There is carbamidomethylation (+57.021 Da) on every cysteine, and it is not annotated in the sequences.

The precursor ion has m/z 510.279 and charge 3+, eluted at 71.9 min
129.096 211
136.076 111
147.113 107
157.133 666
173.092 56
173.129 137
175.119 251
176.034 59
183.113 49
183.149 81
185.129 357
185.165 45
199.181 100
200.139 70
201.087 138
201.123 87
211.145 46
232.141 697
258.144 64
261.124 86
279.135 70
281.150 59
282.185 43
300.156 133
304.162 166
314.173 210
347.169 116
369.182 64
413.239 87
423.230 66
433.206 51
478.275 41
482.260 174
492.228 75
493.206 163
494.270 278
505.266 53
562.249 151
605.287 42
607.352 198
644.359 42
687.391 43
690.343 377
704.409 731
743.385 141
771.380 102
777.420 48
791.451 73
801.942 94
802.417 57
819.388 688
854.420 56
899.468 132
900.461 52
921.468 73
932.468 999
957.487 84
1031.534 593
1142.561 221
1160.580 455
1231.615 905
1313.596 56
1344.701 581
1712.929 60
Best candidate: AIIAEVIEKEEER [0.99]
PTMs: none
Backbone bonds with an ion: 11 of 12
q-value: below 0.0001
Measured neutral mass: 1527.815 Da
Residues the ladder does not order: A1-I2
What each peak is:
129.096 211 unassigned
136.076 111 unassigned
147.113 107 unassigned
157.133 666 a2
173.092 56 internal AE-CO
173.129 137 unassigned
175.119 251 y1
176.034 59 unassigned
183.113 49 unassigned
183.149 81 unassigned
185.129 357 b2
185.165 45 unassigned
199.181 100 unassigned
200.139 70 unassigned
201.087 138 internal AE
201.123 87 unassigned
211.145 46 unassigned
232.141 697 unassigned
258.144 64 internal EK
261.124 86 unassigned
279.135 70 unassigned
281.150 59 unassigned
282.185 43 unassigned
300.156 133 internal AEV
304.162 166 y2
314.173 210 internal IAE
347.169 116 unassigned
369.182 64 unassigned
413.239 87 internal IAEV
423.230 66 unassigned
433.206 51 y3
478.275 41 unassigned
482.260 174 unassigned
492.228 75 unassigned
493.206 163 unassigned
494.270 278 unassigned
505.266 53 unassigned
562.249 151 y4
605.287 42 unassigned
607.352 198 unassigned
644.359 42 unassigned
687.391 43 unassigned
690.343 377 y5
704.409 731 unassigned
743.385 141 unassigned
771.380 102 unassigned
777.420 48 unassigned
791.451 73 unassigned
801.942 94 unassigned
802.417 57 unassigned
819.388 688 y6
854.420 56 unassigned
899.468 132 unassigned
900.461 52 unassigned
921.468 73 unassigned
932.468 999 y7
957.487 84 unassigned
1031.534 593 y8
1142.561 221 y9-H2O
1160.580 455 y9
1231.615 905 y10
1313.596 56 unassigned
1344.701 581 y11
1712.929 60 unassigned

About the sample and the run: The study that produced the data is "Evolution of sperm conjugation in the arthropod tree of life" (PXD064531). Digestion enzyme: trypsin. For these measurements the instrument was Orbitrap Fusion Lumos.